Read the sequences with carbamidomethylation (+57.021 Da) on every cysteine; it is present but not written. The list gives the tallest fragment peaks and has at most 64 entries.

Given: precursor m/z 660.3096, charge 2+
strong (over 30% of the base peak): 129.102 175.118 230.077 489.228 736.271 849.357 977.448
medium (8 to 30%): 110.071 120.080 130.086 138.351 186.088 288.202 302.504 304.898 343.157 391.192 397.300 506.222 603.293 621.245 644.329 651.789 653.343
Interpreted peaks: 175.12 -> y1+ +R; 391.19 -> y3+ +SE; 506.22 -> y4+ +D; 621.25 -> y5+ +D; 736.27 -> y6+ +D; 849.36 -> y7+ +L; 977.45 -> y8+ +K; 489.23 -> y8++; 230.08 -> b2+ +DN; 343.16 -> b3+ +I; 651.79 -> precursor-NH3++
Best match: DNIKLDDDSER (firm, 99%)
Precursor mass error: +3.5 ppm
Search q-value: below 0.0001
Protein match: TATA-binding protein interacting (TIP20) domain-containing protein (A0A7M7G789)
Residues the ladder does not order: D1-N2, S9-E10

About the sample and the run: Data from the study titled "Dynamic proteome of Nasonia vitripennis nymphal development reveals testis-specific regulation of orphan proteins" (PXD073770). This sample is of Nasonia vitripennis origin. Protease for the digest: trypsin. Tandem mass spectra were obtained on Q Exactive HF.